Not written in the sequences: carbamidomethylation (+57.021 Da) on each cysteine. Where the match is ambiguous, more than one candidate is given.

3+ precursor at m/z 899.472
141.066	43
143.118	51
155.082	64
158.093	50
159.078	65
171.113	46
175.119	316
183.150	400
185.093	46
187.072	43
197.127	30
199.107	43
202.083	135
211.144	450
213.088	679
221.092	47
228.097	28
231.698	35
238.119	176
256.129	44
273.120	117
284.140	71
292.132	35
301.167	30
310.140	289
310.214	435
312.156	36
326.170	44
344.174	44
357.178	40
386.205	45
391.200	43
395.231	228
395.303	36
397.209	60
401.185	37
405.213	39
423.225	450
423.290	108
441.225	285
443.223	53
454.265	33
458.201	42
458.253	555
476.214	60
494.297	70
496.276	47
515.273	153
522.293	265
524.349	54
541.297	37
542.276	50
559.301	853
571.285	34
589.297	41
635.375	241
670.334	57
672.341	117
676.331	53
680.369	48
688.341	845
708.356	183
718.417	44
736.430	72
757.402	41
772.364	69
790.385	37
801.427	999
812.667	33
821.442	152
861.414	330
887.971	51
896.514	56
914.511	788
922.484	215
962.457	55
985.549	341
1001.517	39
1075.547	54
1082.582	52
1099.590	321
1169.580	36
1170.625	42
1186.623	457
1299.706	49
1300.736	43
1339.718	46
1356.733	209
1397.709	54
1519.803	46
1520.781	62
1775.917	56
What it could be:
- GEPDPIVLTPGTYGLSNALLETPWR [99%]
Elemental formula: C123H190N30O38 | Explained intensity: 80% | Backbone bonds with an ion: 16 of 24 | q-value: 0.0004 | Protein: Transport and Golgi organization protein 2 homolog (TANGO2, Q6ICL3) | Protein's organism: Homo sapiens | Residues the ladder does not order: G1-E2, P3-V7, P10-T12, P23-W24
Fragment matches:
ion	m/z
internal-GL-CO	143.12
internal-PG	155.08
y1-NH3	158.09
a2	159.08
internal-GL	171.11
y1	175.12
internal-PI-CO	183.15
internal-PD-CO	185.09
b2	187.07
internal-TP	199.11
internal-SN	202.08
internal-PI	211.14
internal-PD	213.09
internal-YG	221.09
a3	256.13
internal-SNA	273.12
internal-PW	284.14
internal-PDP	310.14
internal-PIV	310.21
internal-DPI	326.17
y2-NH3	344.17
internal-TPGT	357.18
internal-LSNA	386.21
internal-PDPI	423.23
y3-NH3	441.23
y3	458.25
internal-PGTYG	476.21
internal-PDPIV	522.29
internal-PIVLT	524.35
y4-NH3	542.28
y4	559.30
internal-PGTYGL	589.30
internal-PDPIVL	635.38
y5-H2O	670.33
y5	688.34
b7	708.36
y6	801.43
b8	821.44
y16^2+	887.97
y7	914.51
b9	922.48
y8	985.55
y9	1099.59
y10	1186.62
y11	1299.71
y12-NH3	1339.72
y12	1356.73
b14	1397.71
y13	1519.80

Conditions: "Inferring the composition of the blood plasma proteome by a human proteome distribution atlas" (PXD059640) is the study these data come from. The specimen is from Homo sapiens. Digested with trypsin. Precursors were fragmented using HCD; instrument: Q Exactive.